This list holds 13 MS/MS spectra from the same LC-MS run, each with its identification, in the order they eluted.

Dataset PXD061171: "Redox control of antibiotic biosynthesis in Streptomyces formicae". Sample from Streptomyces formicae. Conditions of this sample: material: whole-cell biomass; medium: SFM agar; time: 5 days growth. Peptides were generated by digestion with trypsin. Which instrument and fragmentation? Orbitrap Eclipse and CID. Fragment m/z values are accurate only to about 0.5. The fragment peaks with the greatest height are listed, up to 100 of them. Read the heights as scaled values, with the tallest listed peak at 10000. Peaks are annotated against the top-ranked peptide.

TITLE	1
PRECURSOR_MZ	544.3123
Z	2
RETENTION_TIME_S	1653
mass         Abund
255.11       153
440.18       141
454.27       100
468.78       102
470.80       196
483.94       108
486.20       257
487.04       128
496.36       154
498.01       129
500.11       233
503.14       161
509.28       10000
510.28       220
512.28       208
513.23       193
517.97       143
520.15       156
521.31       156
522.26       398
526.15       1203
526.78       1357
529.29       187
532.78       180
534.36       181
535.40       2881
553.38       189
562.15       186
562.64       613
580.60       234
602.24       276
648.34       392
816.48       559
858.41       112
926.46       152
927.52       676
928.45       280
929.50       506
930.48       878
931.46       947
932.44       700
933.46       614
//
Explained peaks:
* 535.40 = precursor-H2O 2+
* 816.48 = b6
* 648.34 = b4
Suggested sequence: (+304.21)-GTGQPAPR
Probability correct: 90%
Modifications: a TMTpro tag on the N-terminus
Measured neutral mass: 1086.610 Da

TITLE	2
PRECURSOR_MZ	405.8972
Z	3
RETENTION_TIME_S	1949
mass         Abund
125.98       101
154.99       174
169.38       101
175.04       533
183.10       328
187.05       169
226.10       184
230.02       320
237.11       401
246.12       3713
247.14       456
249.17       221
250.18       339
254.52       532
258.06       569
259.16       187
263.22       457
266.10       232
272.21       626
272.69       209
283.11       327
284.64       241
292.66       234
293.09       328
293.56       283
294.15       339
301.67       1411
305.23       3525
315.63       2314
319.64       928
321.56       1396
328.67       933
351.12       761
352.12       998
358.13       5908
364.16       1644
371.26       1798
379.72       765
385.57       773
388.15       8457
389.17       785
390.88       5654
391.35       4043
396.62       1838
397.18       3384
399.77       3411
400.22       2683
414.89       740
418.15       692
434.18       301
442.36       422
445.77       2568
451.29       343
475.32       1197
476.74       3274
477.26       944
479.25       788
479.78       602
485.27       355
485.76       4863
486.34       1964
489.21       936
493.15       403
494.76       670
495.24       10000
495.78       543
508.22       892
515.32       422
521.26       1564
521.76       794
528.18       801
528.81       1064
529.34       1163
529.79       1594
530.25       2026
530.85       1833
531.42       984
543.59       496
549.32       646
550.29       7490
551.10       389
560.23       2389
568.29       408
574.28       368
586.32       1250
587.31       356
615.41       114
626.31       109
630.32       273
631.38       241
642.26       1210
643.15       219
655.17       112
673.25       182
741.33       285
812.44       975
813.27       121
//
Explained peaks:
* 388.15 = y8 2+
* 390.88 = b5-H2O 2+
* 485.76 = b7 2+
* 246.12 = y2
* 399.77 = b5 2+
* 476.74 = b7-H2O 2+
* 560.23 = y6
* 364.16 = b4 2+
* 521.26 = b8 2+
* 489.21 = y5
* 418.15 = y4
* 175.04 = y1
* 442.36 = b1
* 515.32 = a2
Suggested sequence: (+304.21)-HTLAAGDAR
Probability correct: 98%
Modifications: a TMTpro tag on the N-terminus
Protein's organism: Streptomyces formicae
Measured neutral mass: 1214.670 Da

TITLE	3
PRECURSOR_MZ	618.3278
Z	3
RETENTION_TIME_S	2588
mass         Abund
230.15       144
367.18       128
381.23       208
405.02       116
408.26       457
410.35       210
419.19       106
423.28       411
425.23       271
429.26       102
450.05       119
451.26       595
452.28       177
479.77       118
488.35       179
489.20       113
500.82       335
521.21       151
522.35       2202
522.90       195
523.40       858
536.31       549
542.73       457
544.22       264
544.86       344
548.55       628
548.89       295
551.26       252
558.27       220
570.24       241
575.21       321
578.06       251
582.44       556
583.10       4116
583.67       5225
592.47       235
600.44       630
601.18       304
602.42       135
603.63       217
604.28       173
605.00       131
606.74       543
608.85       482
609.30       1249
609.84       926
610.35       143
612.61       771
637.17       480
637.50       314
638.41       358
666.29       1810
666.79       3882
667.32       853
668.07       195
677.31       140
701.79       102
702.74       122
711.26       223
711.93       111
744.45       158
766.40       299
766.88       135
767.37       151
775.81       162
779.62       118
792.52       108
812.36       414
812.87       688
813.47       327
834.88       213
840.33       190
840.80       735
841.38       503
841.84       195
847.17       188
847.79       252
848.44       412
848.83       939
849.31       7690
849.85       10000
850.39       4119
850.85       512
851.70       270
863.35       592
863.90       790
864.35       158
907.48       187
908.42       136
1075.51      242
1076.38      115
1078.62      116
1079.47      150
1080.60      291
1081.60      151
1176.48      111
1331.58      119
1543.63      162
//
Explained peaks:
* 666.79 = b8 2+
* 522.35 = y2
* 609.30 = b7 2+
* 451.26 = y1
* 575.21 = b2
* 637.50 = y3
* 766.40 = y4
* 544.22 = b6 2+
* 1075.51 = y6-NH3
* 558.27 = b2-NH3
* 381.23 = b4 2+
* 452.28 = y1 iso1
* 1076.38 = y6-NH3 iso1
Suggested sequence: (+304.21)-NRGEYYEDAK(+304.21)
Probability correct: 90%
Modifications: a TMTpro tag on the N-terminus and a TMTpro tag on K10
Protein's organism: Streptomyces formicae
Measured neutral mass: 1851.962 Da

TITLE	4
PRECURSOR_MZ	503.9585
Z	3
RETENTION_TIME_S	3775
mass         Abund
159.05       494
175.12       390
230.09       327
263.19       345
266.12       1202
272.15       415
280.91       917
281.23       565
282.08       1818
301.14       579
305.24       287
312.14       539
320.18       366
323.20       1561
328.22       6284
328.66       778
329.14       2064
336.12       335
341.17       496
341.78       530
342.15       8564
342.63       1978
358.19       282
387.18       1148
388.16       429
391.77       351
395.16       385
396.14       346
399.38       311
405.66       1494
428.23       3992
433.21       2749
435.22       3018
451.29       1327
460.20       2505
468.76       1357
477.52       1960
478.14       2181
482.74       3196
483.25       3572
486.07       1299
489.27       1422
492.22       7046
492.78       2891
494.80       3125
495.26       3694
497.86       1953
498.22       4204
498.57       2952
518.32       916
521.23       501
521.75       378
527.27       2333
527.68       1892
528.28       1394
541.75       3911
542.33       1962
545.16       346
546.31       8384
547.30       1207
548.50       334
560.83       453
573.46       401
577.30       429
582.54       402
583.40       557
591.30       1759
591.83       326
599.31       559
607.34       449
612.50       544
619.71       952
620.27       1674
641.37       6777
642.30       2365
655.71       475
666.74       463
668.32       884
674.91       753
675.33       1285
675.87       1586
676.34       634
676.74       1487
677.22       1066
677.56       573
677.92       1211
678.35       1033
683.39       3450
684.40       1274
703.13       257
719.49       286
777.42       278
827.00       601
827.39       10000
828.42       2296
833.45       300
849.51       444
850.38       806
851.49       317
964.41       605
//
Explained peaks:
* 827.39 = y7
* 342.15 = b3 2+
* 546.31 = b2
* 492.22 = b5 2+
* 641.37 = y6
* 498.22 = precursor-H2O 3+
* 428.23 = y4
* 541.75 = b6 2+
* 683.39 = b3
* 482.74 = y8 2+
* 435.22 = b4 2+
* 433.21 = b1
* 642.30 = y6 iso1
* 527.27 = y5
* 828.42 = y7 iso1
* 329.14 = y3
* 591.30 = b7 2+
* 620.27 = b8 2+
* 684.40 = b3 iso1
* 547.30 = b2 iso1
* 518.32 = a2
* 668.32 = b9 2+
* 964.41 = y8
* 159.05 = immonium W
* 272.15 = y2
* 175.12 = y1
Suggested sequence: (+304.21)-QIHWNVVGPR
Probability correct: 99%
Modifications: a TMTpro tag on the N-terminus
Protein's organism: Streptomyces formicae
Measured neutral mass: 1508.854 Da

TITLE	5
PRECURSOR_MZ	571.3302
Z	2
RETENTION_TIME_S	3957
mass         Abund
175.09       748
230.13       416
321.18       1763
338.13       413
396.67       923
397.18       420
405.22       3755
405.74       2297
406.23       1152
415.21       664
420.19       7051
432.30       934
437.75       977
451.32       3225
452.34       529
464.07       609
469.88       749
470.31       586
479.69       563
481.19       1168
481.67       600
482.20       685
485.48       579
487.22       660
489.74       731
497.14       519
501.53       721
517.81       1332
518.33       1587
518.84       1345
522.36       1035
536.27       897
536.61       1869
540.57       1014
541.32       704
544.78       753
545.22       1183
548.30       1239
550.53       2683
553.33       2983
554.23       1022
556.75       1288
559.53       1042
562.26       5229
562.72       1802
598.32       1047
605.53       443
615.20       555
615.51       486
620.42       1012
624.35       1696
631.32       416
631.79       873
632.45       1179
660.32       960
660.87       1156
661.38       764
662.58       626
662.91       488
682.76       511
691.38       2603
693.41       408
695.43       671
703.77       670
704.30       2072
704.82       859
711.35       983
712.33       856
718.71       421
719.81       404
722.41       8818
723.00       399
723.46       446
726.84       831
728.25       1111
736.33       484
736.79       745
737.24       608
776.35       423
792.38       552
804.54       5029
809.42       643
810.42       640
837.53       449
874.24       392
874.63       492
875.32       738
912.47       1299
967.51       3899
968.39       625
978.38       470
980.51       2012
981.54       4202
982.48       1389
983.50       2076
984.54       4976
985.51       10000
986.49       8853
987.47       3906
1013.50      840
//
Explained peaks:
* 722.41 = y6
* 420.19 = b1
* 562.26 = precursor-H2O 2+
* 804.54 = b5
* 967.51 = b6
* 451.32 = y3
* 691.38 = b4
* 321.18 = y2-NH3
* 522.36 = y4
* 620.42 = b3
* 175.09 = y1
* 968.39 = b6 iso1
* 452.34 = y3 iso1
* 338.13 = y2
Suggested sequence: (+304.21)-DLSALYR
Probability correct: 98%
Modifications: a TMTpro tag on the N-terminus
Protein's organism: Streptomyces formicae
Measured neutral mass: 1140.646 Da

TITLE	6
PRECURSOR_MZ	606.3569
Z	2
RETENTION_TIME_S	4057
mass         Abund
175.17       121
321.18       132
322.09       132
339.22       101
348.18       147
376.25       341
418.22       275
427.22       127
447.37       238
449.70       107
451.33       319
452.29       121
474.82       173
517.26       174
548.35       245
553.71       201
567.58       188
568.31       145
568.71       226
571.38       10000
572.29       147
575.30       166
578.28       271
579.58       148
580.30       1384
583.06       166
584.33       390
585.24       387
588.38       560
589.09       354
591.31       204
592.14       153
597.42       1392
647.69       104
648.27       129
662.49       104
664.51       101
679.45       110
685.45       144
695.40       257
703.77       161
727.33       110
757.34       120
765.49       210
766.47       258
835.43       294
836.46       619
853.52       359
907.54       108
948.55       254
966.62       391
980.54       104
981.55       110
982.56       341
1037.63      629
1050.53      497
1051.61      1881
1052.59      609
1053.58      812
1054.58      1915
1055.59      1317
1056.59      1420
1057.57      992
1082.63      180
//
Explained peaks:
* 597.42 = precursor-H2O 2+
* 1037.63 = b8
* 836.46 = y8
* 966.62 = b7
* 853.52 = b6
* 376.25 = b1
* 835.43 = b6-H2O
* 766.47 = b5
* 695.40 = b4
* 948.55 = b7-H2O
* 548.35 = b3
* 447.37 = b2
* 765.49 = y7
Suggested sequence: (+304.21)-AATFASLAR
Probability correct: 90%
Modifications: a TMTpro tag on the N-terminus
Protein's organism: Streptomyces formicae
Measured neutral mass: 1210.699 Da

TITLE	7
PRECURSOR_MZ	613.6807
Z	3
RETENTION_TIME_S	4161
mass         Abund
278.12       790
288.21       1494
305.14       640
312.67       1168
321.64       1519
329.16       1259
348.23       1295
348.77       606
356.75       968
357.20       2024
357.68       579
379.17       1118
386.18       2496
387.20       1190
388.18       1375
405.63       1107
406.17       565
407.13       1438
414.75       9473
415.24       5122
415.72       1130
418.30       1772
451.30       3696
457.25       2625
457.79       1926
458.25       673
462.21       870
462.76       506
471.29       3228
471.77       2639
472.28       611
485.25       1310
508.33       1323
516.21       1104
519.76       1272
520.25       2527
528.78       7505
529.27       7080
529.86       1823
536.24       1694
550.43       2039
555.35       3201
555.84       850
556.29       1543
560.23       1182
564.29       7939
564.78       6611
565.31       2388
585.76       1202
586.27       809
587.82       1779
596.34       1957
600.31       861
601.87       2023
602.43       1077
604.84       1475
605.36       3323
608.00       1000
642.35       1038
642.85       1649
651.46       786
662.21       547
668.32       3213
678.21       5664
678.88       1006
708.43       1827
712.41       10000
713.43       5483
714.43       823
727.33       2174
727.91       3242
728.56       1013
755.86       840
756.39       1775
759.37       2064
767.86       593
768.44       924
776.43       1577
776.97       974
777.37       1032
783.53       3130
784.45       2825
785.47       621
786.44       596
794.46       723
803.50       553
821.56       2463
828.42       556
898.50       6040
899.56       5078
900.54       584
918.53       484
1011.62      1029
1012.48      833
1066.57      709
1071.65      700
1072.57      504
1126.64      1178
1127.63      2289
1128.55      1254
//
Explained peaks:
* 712.41 = y6
* 414.75 = b5 2+
* 528.78 = b7 2+
* 564.78 = b8 2+
* 898.50 = y8
* 471.29 = b6 2+
* 555.35 = b2
* 783.53 = y7
* 1127.63 = b8
* 357.20 = b4 2+ or y6 2+
* 418.30 = b1
* 642.85 = y12 2+
* 776.43 = b12 2+
* 288.21 = y2
* 1128.55 = b8 iso1
* 1126.64 = y10
* 516.21 = y4
* 642.35 = b3
* 1011.62 = y9
* 608.00 = precursor-H2O 3+
* 1012.48 = y9 iso1
* 278.12 = b2 2+
* 828.42 = b5
Suggested sequence: (+304.21)-LHSADIDAPVVELR
Probability correct: 99%
Modifications: a TMTpro tag on the N-terminus
Protein's organism: Streptomyces formicae
Measured neutral mass: 1838.020 Da

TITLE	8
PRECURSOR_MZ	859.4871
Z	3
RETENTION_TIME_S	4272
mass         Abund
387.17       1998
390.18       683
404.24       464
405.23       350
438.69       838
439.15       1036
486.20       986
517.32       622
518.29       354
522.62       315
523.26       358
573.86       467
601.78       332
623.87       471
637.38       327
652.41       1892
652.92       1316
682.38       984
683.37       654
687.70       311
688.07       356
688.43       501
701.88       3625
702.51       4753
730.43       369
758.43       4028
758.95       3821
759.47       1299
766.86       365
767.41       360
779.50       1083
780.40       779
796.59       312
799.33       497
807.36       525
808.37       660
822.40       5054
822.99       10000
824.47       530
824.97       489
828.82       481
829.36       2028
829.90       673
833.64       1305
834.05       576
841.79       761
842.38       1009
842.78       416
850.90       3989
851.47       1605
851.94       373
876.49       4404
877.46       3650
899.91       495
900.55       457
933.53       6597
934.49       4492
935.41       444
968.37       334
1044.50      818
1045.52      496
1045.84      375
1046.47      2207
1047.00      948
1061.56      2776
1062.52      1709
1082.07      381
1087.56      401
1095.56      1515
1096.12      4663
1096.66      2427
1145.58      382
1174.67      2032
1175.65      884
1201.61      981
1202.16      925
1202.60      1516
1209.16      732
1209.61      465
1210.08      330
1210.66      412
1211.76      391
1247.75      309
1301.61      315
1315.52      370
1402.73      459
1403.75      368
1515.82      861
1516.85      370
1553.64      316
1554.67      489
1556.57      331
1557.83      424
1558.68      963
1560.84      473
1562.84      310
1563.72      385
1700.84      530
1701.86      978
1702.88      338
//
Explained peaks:
* 933.53 = y9
* 822.40 = b13 2+
* 1096.12 = b19 2+
* 934.49 = y9 iso1
* 876.49 = y8
* 758.43 = b12 2+
* 850.90 = b14 2+
* 701.88 = b11 2+
* 1061.56 = y10
* 1046.47 = b18 2+
* 1174.67 = y11
* 387.17 = y3
* 652.41 = b10 2+
* 1062.52 = y10 iso1
* 779.50 = y7
* 486.20 = y4
* 682.38 = y6
* 1201.61 = b21 2+
* 1175.65 = y11 iso1
* 1515.82 = b12 or y15-NH3
* 438.69 = y8 2+
* 1044.50 = y10-NH3 or b7
* 390.18 = y7 2+
* 623.87 = b9 2+
* 1402.73 = b11
* 1145.58 = b8
* 730.43 = b4
* 1403.75 = b11 iso1
* 766.86 = y15 2+
* 637.38 = y12 2+
Suggested sequence: (+304.21)-RGLVENATTGVLQGPPPVVPDR
Probability correct: 99%
Modifications: a TMTpro tag on the N-terminus
Protein's organism: Streptomyces formicae
Measured neutral mass: 2575.439 Da

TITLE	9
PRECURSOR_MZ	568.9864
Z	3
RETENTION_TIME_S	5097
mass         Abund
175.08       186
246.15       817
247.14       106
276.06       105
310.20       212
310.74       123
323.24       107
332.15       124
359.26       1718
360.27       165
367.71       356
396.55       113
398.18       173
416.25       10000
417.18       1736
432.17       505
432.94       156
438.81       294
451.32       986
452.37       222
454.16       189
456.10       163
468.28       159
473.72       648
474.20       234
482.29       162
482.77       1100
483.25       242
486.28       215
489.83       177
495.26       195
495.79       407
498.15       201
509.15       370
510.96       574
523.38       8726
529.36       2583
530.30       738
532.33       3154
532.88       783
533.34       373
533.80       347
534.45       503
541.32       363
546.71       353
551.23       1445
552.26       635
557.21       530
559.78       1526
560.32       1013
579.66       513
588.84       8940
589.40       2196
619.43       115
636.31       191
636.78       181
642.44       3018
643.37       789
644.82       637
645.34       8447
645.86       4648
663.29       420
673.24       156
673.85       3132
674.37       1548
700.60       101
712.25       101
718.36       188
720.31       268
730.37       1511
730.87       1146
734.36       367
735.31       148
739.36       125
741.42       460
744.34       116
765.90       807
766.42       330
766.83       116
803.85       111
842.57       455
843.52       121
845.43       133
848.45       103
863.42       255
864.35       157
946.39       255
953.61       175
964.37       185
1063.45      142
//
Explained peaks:
* 416.25 = y4
* 588.84 = b8 2+
* 523.38 = b7-H2O 2+
* 645.34 = b9 2+ or b3-H2O
* 532.33 = b7 2+
* 673.85 = b10 2+
* 642.44 = y6
* 529.36 = y5
* 417.18 = y4 iso1
* 359.26 = y3
* 730.37 = b11 2+
* 482.77 = b6 2+
* 246.15 = y2
* 765.90 = b12 2+
* 530.30 = y5 iso1
* 473.72 = b6-H2O 2+
* 741.42 = y7
* 842.57 = y8
* 663.29 = b3
* 734.36 = b4
* 863.42 = b5
* 486.28 = y9 2+
* 360.27 = y3 iso1
* 864.35 = b5 iso1
* 735.31 = b4 iso1
* 843.52 = y8 iso1
Suggested sequence: (+304.21)-DDQAETVLLGLAR
Probability correct: 99%
Modifications: a TMTpro tag on the N-terminus
Protein's organism: Streptomyces formicae
Measured neutral mass: 1703.937 Da

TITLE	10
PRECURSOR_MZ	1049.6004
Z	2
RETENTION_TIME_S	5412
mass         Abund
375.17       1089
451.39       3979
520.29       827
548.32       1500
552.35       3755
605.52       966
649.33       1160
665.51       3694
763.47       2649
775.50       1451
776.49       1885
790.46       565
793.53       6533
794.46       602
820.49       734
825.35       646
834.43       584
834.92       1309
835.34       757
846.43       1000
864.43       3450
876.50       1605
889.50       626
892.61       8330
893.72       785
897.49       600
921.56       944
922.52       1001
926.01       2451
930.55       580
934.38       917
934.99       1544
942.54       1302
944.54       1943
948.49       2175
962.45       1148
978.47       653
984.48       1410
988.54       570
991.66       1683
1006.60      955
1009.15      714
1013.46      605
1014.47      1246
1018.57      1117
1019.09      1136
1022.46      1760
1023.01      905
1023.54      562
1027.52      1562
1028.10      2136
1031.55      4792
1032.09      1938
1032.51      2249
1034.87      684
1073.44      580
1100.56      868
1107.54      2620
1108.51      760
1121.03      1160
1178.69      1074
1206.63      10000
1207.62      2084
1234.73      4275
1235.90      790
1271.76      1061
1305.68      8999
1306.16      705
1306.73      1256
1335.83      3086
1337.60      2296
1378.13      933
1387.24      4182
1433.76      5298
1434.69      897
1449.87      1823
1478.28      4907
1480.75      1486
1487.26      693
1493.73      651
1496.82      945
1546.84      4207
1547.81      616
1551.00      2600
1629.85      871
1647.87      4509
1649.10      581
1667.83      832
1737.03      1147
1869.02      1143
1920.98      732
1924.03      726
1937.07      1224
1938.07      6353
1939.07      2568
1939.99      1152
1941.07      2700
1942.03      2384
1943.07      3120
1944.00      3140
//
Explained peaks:
* 1206.63 = b8
* 1305.68 = b9
* 892.61 = y5
* 793.53 = y4
* 1433.76 = b10
* 1647.87 = b12
* 1234.73 = y8
* 1546.84 = b11
* 451.39 = y1
* 552.35 = y2
* 665.51 = y3
* 864.43 = b5
* 1335.83 = y9
* 763.47 = b4
* 1107.54 = b7
* 1551.00 = y11
* 1207.62 = b8 iso1
* 1449.87 = y10
* 991.66 = y6
* 548.32 = b2
* 775.50 = y4-H2O
* 649.33 = b3
* 1737.03 = y12
* 1178.69 = a8
* 846.43 = b5-H2O
* 1434.69 = b10 iso1
* 1629.85 = b12-H2O
* 520.29 = a2
* 1235.90 = y8 iso1
* 893.72 = y5 iso1
* 1108.51 = b7 iso1
* 1547.81 = b11 iso1
* 794.46 = y4 iso1
Suggested sequence: (+304.21)-GWTNTWGVVQLTK(+304.21)
Probability correct: 99%
Modifications: a TMTpro tag on the N-terminus and a TMTpro tag on K13
Protein's organism: Streptomyces formicae
Measured neutral mass: 2097.186 Da

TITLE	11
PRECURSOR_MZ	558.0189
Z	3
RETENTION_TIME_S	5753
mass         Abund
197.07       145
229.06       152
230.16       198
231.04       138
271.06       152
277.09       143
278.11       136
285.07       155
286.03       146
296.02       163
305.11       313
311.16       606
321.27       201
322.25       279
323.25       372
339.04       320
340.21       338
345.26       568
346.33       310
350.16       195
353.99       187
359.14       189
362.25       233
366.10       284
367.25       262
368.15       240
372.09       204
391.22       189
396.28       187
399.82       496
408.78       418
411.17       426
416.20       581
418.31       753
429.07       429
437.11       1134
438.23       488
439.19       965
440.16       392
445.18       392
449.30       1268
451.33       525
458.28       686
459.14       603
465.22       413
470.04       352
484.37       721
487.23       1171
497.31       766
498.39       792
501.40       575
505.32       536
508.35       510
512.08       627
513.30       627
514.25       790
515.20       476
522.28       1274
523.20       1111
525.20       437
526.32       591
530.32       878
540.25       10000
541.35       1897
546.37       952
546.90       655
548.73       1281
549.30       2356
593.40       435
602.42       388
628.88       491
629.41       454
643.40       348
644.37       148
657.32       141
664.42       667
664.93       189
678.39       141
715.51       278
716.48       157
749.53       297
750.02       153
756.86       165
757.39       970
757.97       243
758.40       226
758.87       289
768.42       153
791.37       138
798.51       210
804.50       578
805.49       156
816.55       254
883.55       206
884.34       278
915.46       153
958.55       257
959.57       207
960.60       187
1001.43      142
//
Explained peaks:
* 487.23 = y5
* 757.39 = y8
* 416.20 = y4
* 345.26 = y3
* 602.42 = b3
* 643.40 = y7
* 715.51 = b4
* 816.55 = b5
* 716.48 = b4 iso1
* 644.37 = y7 iso1
Suggested sequence: (+304.21)-ALLLTVNGVAAGLR
Probability correct: 90%
Modifications: a TMTpro tag on the N-terminus
Protein's organism: Streptomyces formicae
Measured neutral mass: 1671.035 Da

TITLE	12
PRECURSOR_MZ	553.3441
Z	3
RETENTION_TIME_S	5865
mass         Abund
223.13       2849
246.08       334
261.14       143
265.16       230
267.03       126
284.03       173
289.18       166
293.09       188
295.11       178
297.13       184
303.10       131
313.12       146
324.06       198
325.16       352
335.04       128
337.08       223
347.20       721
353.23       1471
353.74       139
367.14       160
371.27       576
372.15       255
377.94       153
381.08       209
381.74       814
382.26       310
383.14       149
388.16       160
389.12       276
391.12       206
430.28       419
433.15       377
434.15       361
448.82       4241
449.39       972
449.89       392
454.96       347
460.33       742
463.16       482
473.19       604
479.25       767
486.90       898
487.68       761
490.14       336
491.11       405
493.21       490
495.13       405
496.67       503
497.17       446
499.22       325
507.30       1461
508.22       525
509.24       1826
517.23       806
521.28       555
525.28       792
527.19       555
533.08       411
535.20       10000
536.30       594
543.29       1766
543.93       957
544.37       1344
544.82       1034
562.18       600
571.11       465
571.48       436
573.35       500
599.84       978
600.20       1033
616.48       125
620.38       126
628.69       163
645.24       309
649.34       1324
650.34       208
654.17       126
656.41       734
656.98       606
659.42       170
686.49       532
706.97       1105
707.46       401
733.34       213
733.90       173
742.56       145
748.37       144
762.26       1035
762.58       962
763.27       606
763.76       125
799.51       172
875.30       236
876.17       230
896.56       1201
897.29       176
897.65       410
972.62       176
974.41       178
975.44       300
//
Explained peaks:
* 448.82 = y8 2+
* 543.29 = b7 2+
* 649.34 = b3
* 896.56 = y8
* 706.97 = b10 2+
* 600.20 = b8 2+
* 486.90 = b6 2+
* 381.74 = b4 2+
* 460.33 = y4
* 656.41 = b9 2+
* 347.20 = y3
* 521.28 = b2
* 686.49 = y6
* 573.35 = y5
* 246.08 = y2
* 650.34 = b3 iso1
Suggested sequence: (+304.21)-TDQLPIILLTAR
Probability correct: 99%
Modifications: a TMTpro tag on the N-terminus
Measured neutral mass: 1657.010 Da

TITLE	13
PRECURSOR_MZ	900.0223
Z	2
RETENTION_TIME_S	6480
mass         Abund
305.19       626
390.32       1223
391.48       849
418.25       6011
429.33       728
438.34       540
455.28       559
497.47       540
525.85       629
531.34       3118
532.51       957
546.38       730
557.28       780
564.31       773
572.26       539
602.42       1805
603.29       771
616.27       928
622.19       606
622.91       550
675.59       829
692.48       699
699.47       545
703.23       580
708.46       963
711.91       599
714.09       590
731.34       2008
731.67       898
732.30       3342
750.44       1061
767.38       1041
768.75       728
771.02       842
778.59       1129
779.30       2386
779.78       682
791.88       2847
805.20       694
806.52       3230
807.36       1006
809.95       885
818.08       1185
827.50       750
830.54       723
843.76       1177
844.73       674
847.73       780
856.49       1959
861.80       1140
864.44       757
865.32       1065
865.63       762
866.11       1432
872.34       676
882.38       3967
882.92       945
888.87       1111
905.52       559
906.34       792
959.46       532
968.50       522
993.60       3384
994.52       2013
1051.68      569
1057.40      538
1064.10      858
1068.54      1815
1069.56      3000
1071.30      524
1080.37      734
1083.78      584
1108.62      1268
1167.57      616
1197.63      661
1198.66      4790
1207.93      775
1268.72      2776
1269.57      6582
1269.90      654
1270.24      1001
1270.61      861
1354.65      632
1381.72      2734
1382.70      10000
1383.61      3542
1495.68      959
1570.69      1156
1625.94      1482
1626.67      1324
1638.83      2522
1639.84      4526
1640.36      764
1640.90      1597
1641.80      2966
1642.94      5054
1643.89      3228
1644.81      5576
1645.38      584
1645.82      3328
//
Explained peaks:
* 418.25 = b1
* 993.60 = b6
* 806.52 = y8
* 531.34 = b2
* 1268.72 = y12
* 1381.72 = y13
* 994.52 = b6 iso1
* 731.34 = b4 or y7-H2O
* 1068.54 = y10
* 602.42 = b3
* 390.32 = a1
* 807.36 = y8 iso1
* 532.51 = b2 iso1
* 603.29 = b3 iso1
* 692.48 = y6
* 1197.63 = y11
* 905.52 = y9
Suggested sequence: (+304.21)-LLAEYVGGFVSAIR
Probability correct: 99%
Modifications: a TMTpro tag on the N-terminus
Protein's organism: Streptomyces formicae
Measured neutral mass: 1798.030 Da